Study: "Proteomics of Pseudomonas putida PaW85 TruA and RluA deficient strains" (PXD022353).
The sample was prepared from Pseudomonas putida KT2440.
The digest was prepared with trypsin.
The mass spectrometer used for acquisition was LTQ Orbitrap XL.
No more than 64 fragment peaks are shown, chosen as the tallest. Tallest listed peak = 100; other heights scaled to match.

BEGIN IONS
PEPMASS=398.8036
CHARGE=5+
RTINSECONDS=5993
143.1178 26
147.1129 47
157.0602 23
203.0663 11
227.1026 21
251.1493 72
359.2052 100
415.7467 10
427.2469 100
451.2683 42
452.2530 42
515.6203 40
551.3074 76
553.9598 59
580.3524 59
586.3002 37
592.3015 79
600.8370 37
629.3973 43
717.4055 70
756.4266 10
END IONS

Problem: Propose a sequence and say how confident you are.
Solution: {"AGSDDTDKVAEAIHKGTFK": "99%"}

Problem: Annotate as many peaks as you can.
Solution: 147.1129 y1 | 203.0663 int SD | 251.1493 int IH | 359.2052 y6++ | 415.7467 y7++ | 451.2683 y8++ | 452.2530 y4 | 515.6203 y14+++ | 551.3074 y10++ | 553.9598 y15+++ | 580.3524 y5 | 592.3015 y16+++ | 600.8370 y11++ | 717.4055 y6

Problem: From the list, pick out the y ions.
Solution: y1, y4, y5, y6, y7, y8, y10, y11, y14, y15 and y16.

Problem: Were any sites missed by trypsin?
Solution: Cleavage was missed after K8 and K15, for a total of 2.

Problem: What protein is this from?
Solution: Branched-chain amino acids ABC transporter-periplasmic leucine binding subunit (livK, Q88NR4), residues 317 to 335.